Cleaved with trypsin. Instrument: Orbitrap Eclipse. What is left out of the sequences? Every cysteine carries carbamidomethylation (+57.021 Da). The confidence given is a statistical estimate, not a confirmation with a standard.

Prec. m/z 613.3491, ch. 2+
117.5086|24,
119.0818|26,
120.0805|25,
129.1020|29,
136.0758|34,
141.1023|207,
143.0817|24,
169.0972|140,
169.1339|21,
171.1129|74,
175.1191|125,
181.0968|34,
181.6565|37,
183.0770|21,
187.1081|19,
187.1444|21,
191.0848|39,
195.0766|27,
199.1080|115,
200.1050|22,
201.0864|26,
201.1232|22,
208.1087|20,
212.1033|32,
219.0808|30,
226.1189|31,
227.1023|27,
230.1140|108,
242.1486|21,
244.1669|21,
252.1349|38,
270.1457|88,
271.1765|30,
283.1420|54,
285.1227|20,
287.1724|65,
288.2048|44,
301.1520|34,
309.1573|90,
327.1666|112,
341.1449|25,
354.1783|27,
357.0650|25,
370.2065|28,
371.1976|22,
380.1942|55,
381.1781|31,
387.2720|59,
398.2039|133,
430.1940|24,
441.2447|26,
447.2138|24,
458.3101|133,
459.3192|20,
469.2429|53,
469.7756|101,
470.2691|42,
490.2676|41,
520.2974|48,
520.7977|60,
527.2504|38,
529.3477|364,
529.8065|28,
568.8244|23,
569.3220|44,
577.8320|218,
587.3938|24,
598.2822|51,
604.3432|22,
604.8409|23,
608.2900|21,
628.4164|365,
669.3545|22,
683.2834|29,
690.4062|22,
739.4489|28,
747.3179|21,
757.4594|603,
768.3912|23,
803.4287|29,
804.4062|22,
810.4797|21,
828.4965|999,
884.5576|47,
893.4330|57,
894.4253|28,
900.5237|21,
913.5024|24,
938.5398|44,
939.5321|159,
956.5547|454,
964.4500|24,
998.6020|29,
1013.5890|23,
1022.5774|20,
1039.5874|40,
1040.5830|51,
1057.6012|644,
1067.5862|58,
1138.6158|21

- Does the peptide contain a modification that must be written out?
  No, there is none to report.

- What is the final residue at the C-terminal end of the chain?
  R, arginine.

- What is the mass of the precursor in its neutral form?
  1224.684 Da, obtained as 2 × (m/z − 1.00728).

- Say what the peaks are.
  175.1191 = y1 +R | 288.2048 = y2 +L | 387.2720 = y3 +V | 458.3101 = y4 +A | 529.3477 = y5 +A | 628.4164 = y6 +V | 757.4594 = y7 +E | 828.4965 = y8 +A | 956.5547 = y9 +Q | 1057.6012 = y10 +T | 577.8320 = y11 2+ +P | 169.0972 = b2 +AP | 270.1457 = b3 +T | 398.2039 = b4 +Q | 469.2429 = b5 +A | 598.2822 = b6 +E | 768.3912 = b8 +VA | 271.1765 = y2-NH3 | 739.4489 = y7-H2O | 810.4797 = y8-H2O | 938.5398 = y9-H2O | 939.5321 = y9-NH3 | 469.7756 = y9-H2O 2+ | 470.2691 = y9-NH3 2+ | 1039.5874 = y10-H2O | 1040.5830 = y10-NH3 | 520.2974 = y10-H2O 2+ | 520.7977 = y10-NH3 2+ | 568.8244 = y11-H2O 2+ | 569.3220 = y11-NH3 2+ | 252.1349 = b3-H2O | 380.1942 = b4-H2O | 381.1781 = b4-NH3 | 141.1023 = a2 | 242.1486 = a3 | 370.2065 = a4 | 441.2447 = a5 | 604.3432 = precursor-H2O 2+ | 604.8409 = precursor-NH3 2+ | 143.0817 = AA internal | 171.1129 = VA internal | 181.0968 = PT-H2O internal | 183.0770 = AE-H2O internal | 199.1080 = PT internal | 200.1050 = QA internal | 201.0864 = AE internal | 212.1033 = TQ-H2O internal | 230.1140 = TQ internal | 283.1420 = TQA-H2O internal | 301.1520 = TQA internal | 309.1573 = PTQ-H2O internal | 327.1666 = PTQ internal | 430.1940 = TQAE internal | 527.2504 = PTQAE internal

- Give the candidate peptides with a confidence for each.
  APTQAEVAAVLR [99%]

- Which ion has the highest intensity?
  It is y8 at m/z 828.4965: the last 8 residues (AEVAAVLR), charge 1+.